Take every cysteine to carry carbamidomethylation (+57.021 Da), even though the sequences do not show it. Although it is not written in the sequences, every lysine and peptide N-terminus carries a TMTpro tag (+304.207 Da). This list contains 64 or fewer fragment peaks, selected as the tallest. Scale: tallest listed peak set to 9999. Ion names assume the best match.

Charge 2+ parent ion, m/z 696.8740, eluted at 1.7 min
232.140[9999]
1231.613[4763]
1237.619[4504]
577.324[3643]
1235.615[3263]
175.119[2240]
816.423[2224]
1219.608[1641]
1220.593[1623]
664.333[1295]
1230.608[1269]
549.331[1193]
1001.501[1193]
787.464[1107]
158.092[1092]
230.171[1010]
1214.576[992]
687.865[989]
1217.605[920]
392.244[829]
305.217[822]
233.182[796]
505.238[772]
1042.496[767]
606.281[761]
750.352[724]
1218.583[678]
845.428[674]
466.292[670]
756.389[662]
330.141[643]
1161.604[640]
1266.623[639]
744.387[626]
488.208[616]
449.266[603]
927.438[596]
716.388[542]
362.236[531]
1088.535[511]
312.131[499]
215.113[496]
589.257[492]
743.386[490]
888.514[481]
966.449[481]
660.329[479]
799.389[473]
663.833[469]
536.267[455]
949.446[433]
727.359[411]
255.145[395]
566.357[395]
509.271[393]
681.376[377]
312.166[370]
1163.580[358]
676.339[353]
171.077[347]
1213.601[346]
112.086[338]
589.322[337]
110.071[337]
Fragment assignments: 175.119 is y1 +R; 232.140 is y2 +G; 505.238 is y5 +GTN(deam); 606.281 is y6 +T; 816.423 is y8 +PL; 1001.501 is y10 +GQ; 392.244 is b1 +S; 449.266 is b2 +G; 577.324 is b3 +Q; 787.464 is b5 +PL; 888.514 is b6 +T; 1161.604 is b9 +GTN(deam); 158.092 is y1-NH3; 215.113 is y2-NH3; 330.141 is y3-NH3; 488.208 is y5-NH3; 589.257 is y6-NH3; 799.389 is y8-NH3; 927.438 is y9-NH3; 549.331 is a3; 687.865 is p-H2O(2+); 112.086 is imm R-NH3; 305.217 is whole tag
Best match: SGQPLTGTN(deam)GR
ID confidence: 99%
PTMs: deamidation on N9; Chemical formula: C51[13C]7H98N16[15N]2O21; Precursor mass error: +0.4 ppm; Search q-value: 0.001; Source protein: Myotubularin-related protein 9 (MTMR9, Q96QG7); Measured neutral mass: 1391.733 Da; Order not shown by the fragments: P4-L5, G7-N9

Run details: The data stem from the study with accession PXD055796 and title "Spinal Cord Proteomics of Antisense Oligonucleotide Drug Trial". The sample was prepared from Homo sapiens. Conditions of this sample: run type: fraction series; material: spinal cord tissue; extract: high-pH reversed-phase peptide fraction; fraction: 55. The protein sample was treated with trypsin for digestion. Instrument = Orbitrap Astral; fragmentation = HCD.